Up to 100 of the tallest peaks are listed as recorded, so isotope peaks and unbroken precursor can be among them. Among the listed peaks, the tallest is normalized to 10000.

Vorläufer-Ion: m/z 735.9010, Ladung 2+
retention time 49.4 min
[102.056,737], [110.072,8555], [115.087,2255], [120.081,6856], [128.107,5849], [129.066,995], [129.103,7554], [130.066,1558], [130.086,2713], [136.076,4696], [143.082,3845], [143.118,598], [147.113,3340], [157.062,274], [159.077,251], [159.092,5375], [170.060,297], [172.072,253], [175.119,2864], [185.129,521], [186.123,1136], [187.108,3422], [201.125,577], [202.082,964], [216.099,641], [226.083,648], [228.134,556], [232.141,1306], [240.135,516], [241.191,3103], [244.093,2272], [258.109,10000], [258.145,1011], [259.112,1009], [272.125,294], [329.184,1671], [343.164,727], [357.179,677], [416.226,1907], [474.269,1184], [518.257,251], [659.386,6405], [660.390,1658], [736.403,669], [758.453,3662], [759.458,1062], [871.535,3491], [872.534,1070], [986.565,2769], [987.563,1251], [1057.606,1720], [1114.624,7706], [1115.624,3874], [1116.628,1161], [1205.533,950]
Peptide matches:
1) AADVGADLVGKIE(cam)R | 70%
2) something unlisted | 30%
Peaks accounted for:
| m/z | ion |
|---|---|
| 115.087 | a2 |
| 143.082 | b2 |
| 175.119 | y1 |
| 228.134 | internal-VGA |
| 244.093 | internal-GAD |
| 258.109 | b3 |
| 259.112 | b3 13C |
| 272.125 | internal-DVG |
| 329.184 | a4 |
| 343.164 | internal-ADVG |
| 357.179 | b4 |
| 474.269 | y3 |
| 659.386 | y5 |
| 660.390 | y5 13C |
| 758.453 | y6 |
| 759.458 | y6 13C |
| 871.535 | y7 |
| 872.534 | y7 13C |
| 986.565 | y8 |
| 987.563 | y8 13C |
| 1057.606 | y9 |
| 1114.624 | y10 |
| 1115.624 | y10 13C |
| 1116.628 | y10 13C2 |

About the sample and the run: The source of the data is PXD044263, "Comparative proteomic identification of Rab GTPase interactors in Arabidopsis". The sample originates from Arabidopsis thaliana. The sample: strain: Col-0; material: roots; treatment: naphthyl acetic acid; dose: 5 µM; time: 3 days after treatment (17 days growth); medium: 0.3x Murashige and Skoog, 1% sucrose, liquid; extract: anti-GFP co-immunoprecipitation of crosslinked microsomes. The sample was digested using trypsin. MS used: Q Exactive.